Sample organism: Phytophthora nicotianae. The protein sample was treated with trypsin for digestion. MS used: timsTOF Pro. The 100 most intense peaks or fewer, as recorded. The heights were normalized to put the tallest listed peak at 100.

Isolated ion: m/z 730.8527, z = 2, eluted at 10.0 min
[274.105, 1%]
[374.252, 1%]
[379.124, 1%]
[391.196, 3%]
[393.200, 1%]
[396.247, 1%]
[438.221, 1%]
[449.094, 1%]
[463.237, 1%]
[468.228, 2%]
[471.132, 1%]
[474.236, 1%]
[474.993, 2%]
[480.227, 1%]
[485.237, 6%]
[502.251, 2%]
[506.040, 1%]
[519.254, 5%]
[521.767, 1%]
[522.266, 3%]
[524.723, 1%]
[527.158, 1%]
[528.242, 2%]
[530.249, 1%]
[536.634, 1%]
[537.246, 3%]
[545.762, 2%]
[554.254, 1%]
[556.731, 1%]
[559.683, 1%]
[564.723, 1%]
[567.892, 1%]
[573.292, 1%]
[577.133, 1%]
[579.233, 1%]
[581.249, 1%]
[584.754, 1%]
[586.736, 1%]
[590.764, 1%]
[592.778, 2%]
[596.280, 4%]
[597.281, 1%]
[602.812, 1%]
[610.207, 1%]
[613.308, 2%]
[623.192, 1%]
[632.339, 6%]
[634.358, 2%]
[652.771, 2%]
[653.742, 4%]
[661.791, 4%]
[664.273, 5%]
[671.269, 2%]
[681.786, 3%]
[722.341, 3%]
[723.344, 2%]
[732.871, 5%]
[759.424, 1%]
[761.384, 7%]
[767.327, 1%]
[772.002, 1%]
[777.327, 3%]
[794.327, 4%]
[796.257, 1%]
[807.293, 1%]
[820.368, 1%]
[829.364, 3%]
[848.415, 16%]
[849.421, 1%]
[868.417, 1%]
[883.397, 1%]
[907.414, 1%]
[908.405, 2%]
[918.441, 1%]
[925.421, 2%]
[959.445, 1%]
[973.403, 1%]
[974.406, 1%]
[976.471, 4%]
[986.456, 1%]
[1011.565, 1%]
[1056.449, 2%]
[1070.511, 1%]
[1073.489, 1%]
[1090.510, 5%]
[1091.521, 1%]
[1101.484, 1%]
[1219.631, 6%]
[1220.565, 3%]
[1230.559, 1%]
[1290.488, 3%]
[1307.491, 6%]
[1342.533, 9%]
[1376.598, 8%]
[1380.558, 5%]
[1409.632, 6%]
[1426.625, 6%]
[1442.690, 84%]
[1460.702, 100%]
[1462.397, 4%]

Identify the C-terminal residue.
Arginine [R].

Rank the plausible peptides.
  QLENQSELQSER [99%]

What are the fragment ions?
391.196,y3+
480.227,y8-NH3++
485.237,b4+
519.254,y4+
537.246,y9-NH3++
545.762,y9++
632.339,y5+
722.341,prec-NH3++
761.384,y6+
829.364,b7+
848.415,y7+
849.421,y7+ 13C
925.421,b8-NH3+
959.445,y8-NH3+
976.471,y8+
1070.511,b9+
1073.489,y9-NH3+
1090.510,y9+
1091.521,y9+ 13C
1460.702,prec+

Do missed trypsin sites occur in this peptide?
Count: 0.

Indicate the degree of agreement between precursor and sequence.
Theoretical m/z 730.8524; mass error +0.4 ppm.

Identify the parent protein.
Beta-glucan synthesis-associated protein KRE6 (AM588_10002972, A0A0W8D470), residues 127 to 138 (other genes whose proteins hold it: 2).